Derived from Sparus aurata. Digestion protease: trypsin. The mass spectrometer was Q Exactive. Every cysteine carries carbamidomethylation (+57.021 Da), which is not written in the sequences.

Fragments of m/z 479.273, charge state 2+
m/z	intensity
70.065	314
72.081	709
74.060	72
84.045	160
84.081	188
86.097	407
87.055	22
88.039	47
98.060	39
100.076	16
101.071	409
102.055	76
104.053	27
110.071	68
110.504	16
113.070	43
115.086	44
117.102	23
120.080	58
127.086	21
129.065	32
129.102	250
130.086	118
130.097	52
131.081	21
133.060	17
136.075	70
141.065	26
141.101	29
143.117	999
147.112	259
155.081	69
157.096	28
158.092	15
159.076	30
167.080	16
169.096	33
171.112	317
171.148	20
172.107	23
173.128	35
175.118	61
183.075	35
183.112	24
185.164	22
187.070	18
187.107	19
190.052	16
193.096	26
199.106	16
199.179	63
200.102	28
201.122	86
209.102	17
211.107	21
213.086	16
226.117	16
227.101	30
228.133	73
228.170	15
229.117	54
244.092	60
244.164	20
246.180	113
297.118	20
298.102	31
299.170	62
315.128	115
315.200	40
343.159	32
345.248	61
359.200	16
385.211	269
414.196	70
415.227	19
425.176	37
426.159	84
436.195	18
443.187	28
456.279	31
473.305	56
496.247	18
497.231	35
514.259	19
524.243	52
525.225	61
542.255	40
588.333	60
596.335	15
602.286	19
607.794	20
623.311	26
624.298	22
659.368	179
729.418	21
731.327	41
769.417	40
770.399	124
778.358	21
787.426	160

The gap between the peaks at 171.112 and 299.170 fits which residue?
Difference 128.058, in line with glutamine (Q) (residue mass 128.059).

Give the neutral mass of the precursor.
Neutral mass = 2 × (m/z − 1.00728) = 956.531 Da.

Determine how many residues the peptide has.
9 residues long.

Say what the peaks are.
147.112: y1 +K, 246.180: y2 +V, 345.248: y3 +V, 473.305: y4 +Q, 588.333: y5 +D, 659.368: y6 +A, 787.426: y7 +Q, 171.112: b2 +AV, 299.170: b3 +Q, 129.102: y1-H2O, 130.086: y1-NH3, 228.170: y2-H2O, 456.279: y4-NH3, 769.417: y7-H2O, 770.399: y7-NH3, 385.211: y7-H2O++, 143.117: a2, 159.076: int AD-CO, 172.107: int QA-CO, 187.070: int AD, 200.102: int QA, 228.133: int VQ, 244.092: int DQ, 315.128: int QAD, 343.159: int DQV, 414.196: int VQAD, 443.187: int QADQ, 72.081: imm. V, 84.045: imm. Q-NH3, 84.081: imm. K-NH3, 88.039: imm. D, 101.071: imm. Q

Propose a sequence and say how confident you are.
{"AVQADQVVK": "99%"}

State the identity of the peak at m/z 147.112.
That's y1 at m/z 147.112, in other words the last residue (K), charge 1+.

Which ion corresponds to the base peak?
The peak at m/z 143.117 comes from a2, that is, the first 2 residues (AV), charge 1+, minus CO.

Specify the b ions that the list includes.
b2 and b3.

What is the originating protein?
Programmed cell death 6-interacting protein (pdcd6ip, A0A671U1Q6), residues 501 to 509.